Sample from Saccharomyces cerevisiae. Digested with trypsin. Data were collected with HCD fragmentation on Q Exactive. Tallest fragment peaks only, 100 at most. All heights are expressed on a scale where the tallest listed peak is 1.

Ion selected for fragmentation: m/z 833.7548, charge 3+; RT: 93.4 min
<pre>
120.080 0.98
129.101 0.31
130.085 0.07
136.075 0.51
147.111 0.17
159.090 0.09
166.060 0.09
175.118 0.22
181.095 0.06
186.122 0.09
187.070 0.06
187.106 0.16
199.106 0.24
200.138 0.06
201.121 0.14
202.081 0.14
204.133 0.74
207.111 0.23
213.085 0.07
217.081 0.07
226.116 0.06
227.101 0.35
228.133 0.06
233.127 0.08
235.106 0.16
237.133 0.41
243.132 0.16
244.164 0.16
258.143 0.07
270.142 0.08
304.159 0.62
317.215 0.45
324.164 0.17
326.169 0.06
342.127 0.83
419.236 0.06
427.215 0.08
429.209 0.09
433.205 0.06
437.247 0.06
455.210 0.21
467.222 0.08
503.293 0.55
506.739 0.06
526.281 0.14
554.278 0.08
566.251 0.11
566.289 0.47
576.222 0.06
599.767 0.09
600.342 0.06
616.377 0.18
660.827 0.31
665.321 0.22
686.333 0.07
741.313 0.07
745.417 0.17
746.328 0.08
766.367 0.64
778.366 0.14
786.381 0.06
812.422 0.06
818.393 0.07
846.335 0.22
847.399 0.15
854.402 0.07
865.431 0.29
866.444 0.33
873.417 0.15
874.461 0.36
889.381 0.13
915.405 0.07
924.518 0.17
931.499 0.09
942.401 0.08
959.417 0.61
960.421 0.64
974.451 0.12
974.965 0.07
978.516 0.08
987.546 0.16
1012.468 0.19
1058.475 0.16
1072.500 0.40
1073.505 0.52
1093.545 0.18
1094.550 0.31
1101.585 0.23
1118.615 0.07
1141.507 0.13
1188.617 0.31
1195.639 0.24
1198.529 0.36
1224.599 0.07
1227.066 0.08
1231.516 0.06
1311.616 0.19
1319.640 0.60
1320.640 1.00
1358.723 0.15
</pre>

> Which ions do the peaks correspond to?
y1 = 147.111, y2 = 204.133, y3 = 317.215, y4 = 503.293, y5 = 616.377, y6 = 745.417, y7 = 874.461, y8 = 987.546, y9 = 1101.585, y10 = 1188.617, y12 = 1358.723, b2 = 237.133, b3 = 324.164, b4 = 437.247, b5 = 566.289, b7 = 778.366, b8(2+) = 433.205, b9 = 1012.468, b9(2+) = 506.739, b10 = 1141.507, b11 = 1198.529, b11(2+) = 599.767, b12 = 1311.616, y1-H2O = 129.101, y1-NH3 = 130.085, y2-H2O = 186.122, y2-NH3 = 187.106, b4-H2O = 419.236, internal GLS = 258.143, internal EPD = 342.127, internal SIEP = 427.215, internal EIW = 429.209, internal IEPD = 455.210, internal HSIE = 467.222, internal PDSFE = 576.222, immonium F = 120.080, immonium W = 159.090

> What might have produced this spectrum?
VHSIEPDSFEGLSNLEEIWLGK 99%

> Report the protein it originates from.
Protein phosphatase 1 regulatory subunit SDS22 (SDS22, P36047), residues 169 to 190.

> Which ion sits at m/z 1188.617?
The signal at m/z 1188.617 is annotated y10: the last 10 residues (SNLEEIWLGK), charge 1+.

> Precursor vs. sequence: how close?
Using the theoretical m/z of 833.7516, one obtains an error of +3.9 ppm.

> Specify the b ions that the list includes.
b2, b3, b4, b5, b7, b8, b9, b10, b11 and b12.